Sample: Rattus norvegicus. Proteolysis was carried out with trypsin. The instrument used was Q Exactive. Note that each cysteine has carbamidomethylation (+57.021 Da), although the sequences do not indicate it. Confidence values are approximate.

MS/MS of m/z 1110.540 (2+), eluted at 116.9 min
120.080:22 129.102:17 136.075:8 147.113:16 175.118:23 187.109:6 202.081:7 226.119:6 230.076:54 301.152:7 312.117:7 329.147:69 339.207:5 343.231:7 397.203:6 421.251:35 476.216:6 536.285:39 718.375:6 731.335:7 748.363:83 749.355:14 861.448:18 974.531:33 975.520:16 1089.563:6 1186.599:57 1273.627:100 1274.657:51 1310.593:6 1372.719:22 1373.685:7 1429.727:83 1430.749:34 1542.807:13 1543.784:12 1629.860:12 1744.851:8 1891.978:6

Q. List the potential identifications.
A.
  NDVFDSLGVSPDLLPDDFVR [confident]

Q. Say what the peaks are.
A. 120.080 immonium F | 175.118 y1 | 187.109 VS internal | 202.081 a2 | 230.076 b2 | 301.152 a3 | 312.117 b3-NH3 | 329.147 b3 | 421.251 y3 | 476.216 b4 | 536.285 y4 | 731.335 y6-NH3 | 748.363 y6 | 861.448 y7 | 974.531 y8 | 1089.563 y9 | 1186.599 y10 | 1273.627 y11 | 1372.719 y12 | 1429.727 y13 | 1542.807 y14 | 1629.860 y15 | 1744.851 y16 | 1891.978 y17